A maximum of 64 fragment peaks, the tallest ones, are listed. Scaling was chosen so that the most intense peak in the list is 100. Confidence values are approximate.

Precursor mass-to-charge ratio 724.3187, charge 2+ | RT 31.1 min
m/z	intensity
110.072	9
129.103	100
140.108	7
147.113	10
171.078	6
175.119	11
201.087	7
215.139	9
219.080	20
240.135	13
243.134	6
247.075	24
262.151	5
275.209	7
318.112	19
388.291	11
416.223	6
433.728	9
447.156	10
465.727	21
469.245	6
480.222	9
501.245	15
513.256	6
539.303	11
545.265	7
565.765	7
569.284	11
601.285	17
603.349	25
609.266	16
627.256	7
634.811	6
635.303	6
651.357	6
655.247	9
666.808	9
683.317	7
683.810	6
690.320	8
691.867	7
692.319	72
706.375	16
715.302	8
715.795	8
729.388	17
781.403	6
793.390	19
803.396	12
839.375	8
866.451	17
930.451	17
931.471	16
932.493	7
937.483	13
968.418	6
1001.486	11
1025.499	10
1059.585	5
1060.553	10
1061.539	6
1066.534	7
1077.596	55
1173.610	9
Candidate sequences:
1) DMAEAHK[+56.0262]EAM[+15.9949]SR (strong)
Modifications: propionylation on K7 and oxidation on M10; Molecular formula: C57H94N18O22S2; Precursor mass error: -0.2 ppm; Matched intensity: 50%; Backbone bonds with an ion: 10 of 11; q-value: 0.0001; Protein match: 26S proteasome non-ATPase regulatory subunit 9 (PSMD9, O00233); Location: 111-122; Order taken from the database: A9-M10
Ions assigned:
110.072: Imm-H
175.119: y1
219.080: a2
247.075: b2
262.151: y2
318.112: b3
416.223: y4-64
433.728: y7-64^2+
447.156: b4
465.727: y7^2+
469.245: y8-64^2+
480.222: y4
501.245: y8^2+
545.265: y5-64
565.765: y9^2+
569.284: y10-64^2+
601.285: y10^2+
609.266: y5
627.256: a6
655.247: b6
666.808: y11^2+
692.319: precursor-64^2+
729.388: y6-64
793.390: y6
839.375: b7
866.451: y7-64
930.451: y7
937.483: y8-64
968.418: b8
1001.486: y8
1066.534: y9-64

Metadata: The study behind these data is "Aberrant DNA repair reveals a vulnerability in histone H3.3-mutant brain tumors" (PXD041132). Species of origin: Homo sapiens. Sample conditions: strain: U2OS; material: cells (histone gel bands from total extract). Digestion of the proteins employed trypsin. Instrument: Q Exactive HF, HCD.